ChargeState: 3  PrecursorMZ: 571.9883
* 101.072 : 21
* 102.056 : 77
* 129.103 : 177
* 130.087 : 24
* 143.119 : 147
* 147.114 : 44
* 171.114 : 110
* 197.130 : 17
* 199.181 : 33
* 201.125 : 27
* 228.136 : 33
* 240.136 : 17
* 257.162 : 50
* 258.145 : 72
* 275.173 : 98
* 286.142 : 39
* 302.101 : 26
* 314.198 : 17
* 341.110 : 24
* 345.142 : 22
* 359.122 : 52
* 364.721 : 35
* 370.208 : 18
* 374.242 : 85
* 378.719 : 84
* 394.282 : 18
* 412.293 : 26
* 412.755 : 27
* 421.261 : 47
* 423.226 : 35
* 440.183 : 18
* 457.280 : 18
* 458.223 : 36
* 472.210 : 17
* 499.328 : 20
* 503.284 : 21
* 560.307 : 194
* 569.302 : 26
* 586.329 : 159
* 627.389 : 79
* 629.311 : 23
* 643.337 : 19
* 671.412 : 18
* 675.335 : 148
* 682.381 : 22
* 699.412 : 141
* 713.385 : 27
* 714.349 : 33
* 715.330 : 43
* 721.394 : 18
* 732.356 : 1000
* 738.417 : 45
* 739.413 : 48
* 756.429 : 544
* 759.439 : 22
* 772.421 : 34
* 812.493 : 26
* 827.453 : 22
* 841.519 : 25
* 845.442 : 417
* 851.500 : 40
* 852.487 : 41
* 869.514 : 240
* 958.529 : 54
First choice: AVKLSQELLGDGEVQK
Assignment confidence: secure, 99%
Other contenders: none in contention
Chemical formula: C74H128N20O26
Calculated monoisotopic mass: 1712.9309 Da
Mass error: +7.1 ppm
Bond coverage: 13 of 15
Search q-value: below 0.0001
Protein match: Heat resistance protein YfdX1 (C3Y92_06055, A0A4P6HIE6)
Location: 137-152
Order not shown by the fragments: A1-V2, K3-L4
Identified fragments: 732.356 -> y7+; 756.429 -> b7+; 845.442 -> y8+; 869.514 -> b8+; 560.307 -> y5+; 129.103 -> y1-H2O+; 675.335 -> y6+; 143.119 -> a2+; 171.114 -> b2+; 275.173 -> y2+; 374.242 -> y3+; 378.719 -> b7++; 627.389 -> b6+; 102.056 -> imm. E; 258.145 -> y2-NH3+; 958.529 -> y9+; 359.122 -> GDGE internal; 257.162 -> y2-H2O+; 738.417 -> b7-H2O+; 147.114 -> y1+; 715.330 -> y7-NH3+; 852.487 -> b8-NH3+; 851.500 -> b8-H2O+; 286.142 -> LGD internal; 423.226 -> y8++; 772.421 -> y14++; 228.136 -> VQ internal; 714.349 -> y7-H2O+; 201.125 -> LS internal; 412.293 -> b4+; 302.101 -> DGE internal; 841.519 -> a8+; 130.087 -> y1-NH3+; 345.142 -> SQE internal; 503.284 -> y4+; 101.072 -> imm. Q; 499.328 -> b5+; 370.208 -> b7-NH3++; 394.282 -> b4-H2O+; 457.280 -> KLSQ internal; 314.198 -> b6++

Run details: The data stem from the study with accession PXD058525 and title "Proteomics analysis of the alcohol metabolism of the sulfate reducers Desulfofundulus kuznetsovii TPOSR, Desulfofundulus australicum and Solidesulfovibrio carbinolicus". Sample conditions: material: cells; genotype: wild type; treatment: electron donor: ethanol; dose: 20 mM; medium: sulfate basal medium with cobalt and vitamin B12; time: mid-exponential phase. Protein digestion was performed with trypsin. Fragment spectra were generated by HCD and measured on Orbitrap Exploris 480.